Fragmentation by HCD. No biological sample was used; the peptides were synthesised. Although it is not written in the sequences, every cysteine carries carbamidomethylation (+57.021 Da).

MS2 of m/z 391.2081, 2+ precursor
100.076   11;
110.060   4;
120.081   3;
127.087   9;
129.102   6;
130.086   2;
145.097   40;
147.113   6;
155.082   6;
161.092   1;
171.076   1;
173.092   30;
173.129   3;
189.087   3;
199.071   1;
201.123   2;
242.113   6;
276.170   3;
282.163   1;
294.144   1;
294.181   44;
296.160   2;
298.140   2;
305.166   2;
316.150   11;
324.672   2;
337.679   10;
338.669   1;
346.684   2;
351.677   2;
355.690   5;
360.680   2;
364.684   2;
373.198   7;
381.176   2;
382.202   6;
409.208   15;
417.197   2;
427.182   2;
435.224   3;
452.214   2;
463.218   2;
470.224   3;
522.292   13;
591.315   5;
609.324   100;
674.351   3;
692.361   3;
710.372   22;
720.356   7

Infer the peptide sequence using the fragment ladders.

Precursor m/z 391.2081 at 2+ works out to 780.402 Da neutral mass.

y series read C-terminus first; origin at water plus a proton (19.018):
y1 147.113: +128.095 = K
y2 294.181: +147.068 = F
y3 409.208: +115.027 = D
y4 522.292: +113.084 = L/I
y5 609.324: +87.032 = S
y6 710.372: +101.048 = T
Intact peptide (MH+) less the final y ion: 71.04 = A

The peptide comes out as ATSLDFK, calculated mass 780.402 Da. Telling L from I takes more than these masses.

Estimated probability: 99%
Explained peaks: 609.324 is y5, 294.181 is y2, 145.097 is a2, 173.092 is b2, 710.372 is y6, 409.208 is y3, 522.292 is y4, 316.150 is internal-SLD, 382.202 is parent-H2O++, 147.113 is y1, 155.082 is b2-H2O, 129.102 is y1-H2O, 242.113 is b3-H2O, 355.690 is y6++, 591.315 is y5-H2O, 470.224 is b5-H2O, 173.129 is internal-SL-CO, 120.081 is immonium F, 276.170 is y2-H2O, 692.361 is y6-H2O, 189.087 is internal-TS, 296.160 is y5-H2O++, 201.123 is internal-SL, 346.684 is y6-H2O++, 305.166 is y5++, 463.218 is internal-SLDF, 417.197 is internal-TSLD, 130.086 is y1-NH3, 298.140 is internal-SLD-H2O, 161.092 is internal-TS-CO, 171.076 is internal-TS-H2O